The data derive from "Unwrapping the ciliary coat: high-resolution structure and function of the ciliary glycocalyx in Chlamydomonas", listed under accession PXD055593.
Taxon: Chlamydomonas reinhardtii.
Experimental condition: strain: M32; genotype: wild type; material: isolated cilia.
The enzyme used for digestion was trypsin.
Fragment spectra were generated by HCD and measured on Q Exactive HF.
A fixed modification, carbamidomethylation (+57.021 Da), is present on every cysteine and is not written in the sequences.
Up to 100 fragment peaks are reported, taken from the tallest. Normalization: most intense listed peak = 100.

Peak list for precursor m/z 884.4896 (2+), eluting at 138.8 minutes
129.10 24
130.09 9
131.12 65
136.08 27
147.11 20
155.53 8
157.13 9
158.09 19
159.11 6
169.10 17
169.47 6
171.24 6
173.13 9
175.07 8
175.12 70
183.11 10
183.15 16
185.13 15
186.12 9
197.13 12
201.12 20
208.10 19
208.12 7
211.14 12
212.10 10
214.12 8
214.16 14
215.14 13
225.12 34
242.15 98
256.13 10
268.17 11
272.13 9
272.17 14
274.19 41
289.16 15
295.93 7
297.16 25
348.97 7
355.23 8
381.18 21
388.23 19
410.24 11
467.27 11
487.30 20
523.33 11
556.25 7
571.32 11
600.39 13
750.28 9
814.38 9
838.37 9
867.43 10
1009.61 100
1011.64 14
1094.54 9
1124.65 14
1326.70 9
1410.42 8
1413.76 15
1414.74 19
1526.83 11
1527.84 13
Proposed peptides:
  LQLSSDDPAQLLVVNR - very high, 99%
Elemental formula: C76H130N22O26 | Precursor mass error: +6.8 ppm | Share of listed intensity explained: 54% | Bond coverage: 10 of 15 | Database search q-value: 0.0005 | Precursor neutral mass: 1766.965 Da | Order taken from the database: L1-Q2, S5-D6, P8-L11
Fragment ions: 1009.61 is y9; 242.15 is b2; 175.12 is y1; 225.12 is b2-NH3; 297.16 is PAQ internal; 201.12 is LS internal; 487.30 is y4; 158.09 is y1-NH3; 388.23 is y3; 169.10 is PA internal; 1413.76 is y13; 289.16 is y2; 1124.65 is y10; 214.16 is a2; 600.39 is y5; 1527.84 is y14 13C; 410.24 is PAQL internal; 1526.83 is y14; 523.33 is PAQLL internal; 183.11 is LS-H2O internal; 186.12 is VN-CO internal; 272.13 is y2-NH3; 173.13 is LS-CO internal; 1326.70 is y12; 214.12 is VN internal; 355.23 is b3; 175.07 is SS internal